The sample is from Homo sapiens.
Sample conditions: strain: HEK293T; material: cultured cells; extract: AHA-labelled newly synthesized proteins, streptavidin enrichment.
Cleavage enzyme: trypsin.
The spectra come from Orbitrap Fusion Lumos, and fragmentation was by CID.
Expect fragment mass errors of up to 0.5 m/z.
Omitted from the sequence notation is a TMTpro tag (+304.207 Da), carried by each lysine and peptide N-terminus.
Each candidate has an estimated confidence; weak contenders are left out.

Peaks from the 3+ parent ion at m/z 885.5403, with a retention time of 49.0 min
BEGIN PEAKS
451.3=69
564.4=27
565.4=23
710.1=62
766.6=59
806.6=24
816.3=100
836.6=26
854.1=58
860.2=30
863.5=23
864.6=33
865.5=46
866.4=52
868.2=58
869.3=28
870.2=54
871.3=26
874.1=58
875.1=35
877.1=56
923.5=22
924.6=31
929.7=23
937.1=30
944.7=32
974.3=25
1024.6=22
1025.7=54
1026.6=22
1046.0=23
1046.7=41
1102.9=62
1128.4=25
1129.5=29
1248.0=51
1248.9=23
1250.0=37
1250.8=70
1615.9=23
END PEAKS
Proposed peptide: DLKPQN(+0.98)ILVTSSGQIK
Confidence in the match: 40%
Competing matches: DLKPQ(+0.98)NILVTSSGQIK (35%)
Same sequence; the site is what is uncertain.
Peak assignments (best match): 451.3 -> y1; 564.4 -> y2; 710.1 -> b7++; 766.6 -> b8++; 816.3 -> b9++; 836.6 -> y5; 866.4 -> b10++; 923.5 -> y6; 944.7 -> b12-H2O++; 1024.6 -> y7; 1046.0 -> b14++; 1102.9 -> b15++